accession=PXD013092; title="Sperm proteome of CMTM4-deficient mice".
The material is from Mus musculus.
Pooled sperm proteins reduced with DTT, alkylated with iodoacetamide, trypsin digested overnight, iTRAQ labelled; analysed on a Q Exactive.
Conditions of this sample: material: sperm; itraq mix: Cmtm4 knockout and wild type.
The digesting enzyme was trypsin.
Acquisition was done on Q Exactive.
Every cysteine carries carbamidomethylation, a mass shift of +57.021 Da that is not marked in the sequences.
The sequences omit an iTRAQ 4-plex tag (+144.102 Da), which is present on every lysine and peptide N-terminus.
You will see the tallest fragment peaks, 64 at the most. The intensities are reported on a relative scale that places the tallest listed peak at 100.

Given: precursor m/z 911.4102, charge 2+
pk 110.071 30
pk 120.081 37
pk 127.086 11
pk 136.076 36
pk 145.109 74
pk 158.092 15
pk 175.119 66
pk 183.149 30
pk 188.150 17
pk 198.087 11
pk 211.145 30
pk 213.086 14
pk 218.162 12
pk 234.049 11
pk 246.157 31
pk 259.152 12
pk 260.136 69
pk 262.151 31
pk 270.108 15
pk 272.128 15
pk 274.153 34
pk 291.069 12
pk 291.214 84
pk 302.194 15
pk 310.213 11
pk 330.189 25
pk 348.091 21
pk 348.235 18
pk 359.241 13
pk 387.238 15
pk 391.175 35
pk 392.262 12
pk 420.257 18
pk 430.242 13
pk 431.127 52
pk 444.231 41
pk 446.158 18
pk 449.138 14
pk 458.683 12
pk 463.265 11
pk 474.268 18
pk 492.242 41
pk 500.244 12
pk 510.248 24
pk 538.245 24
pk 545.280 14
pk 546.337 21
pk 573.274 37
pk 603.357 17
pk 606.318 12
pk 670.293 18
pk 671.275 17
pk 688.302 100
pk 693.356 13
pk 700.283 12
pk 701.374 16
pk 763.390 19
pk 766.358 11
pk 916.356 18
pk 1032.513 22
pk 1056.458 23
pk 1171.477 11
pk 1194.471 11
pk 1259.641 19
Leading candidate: DMFLDSNFTDTESR (prob. 0.99)
Modifications: only the fixed ones
Molecular formula: C74[13C]3H116N19[15N]O29S
Monoisotopic mass: 1820.8009 Da
Matched intensity: 29%
Bonds covered: 8 of 13
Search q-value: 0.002
Protein match: Mitogen-activated protein kinase kinase kinase 5 (Map3k5, O35099)
Organism: Mus musculus
Neutral mass: 1820.806 Da
Residues whose order the peaks leave open: S6-D10, T11-E12
Fragment ions:
tag ion 145.109
b1 260.136
y1 175.119
y4 492.242
immonium F 120.081
b2 391.175
y2 262.151
a3 510.248
b3 538.245
y9 1056.458
y1-NH3 158.092
y10 1171.477
b5 766.358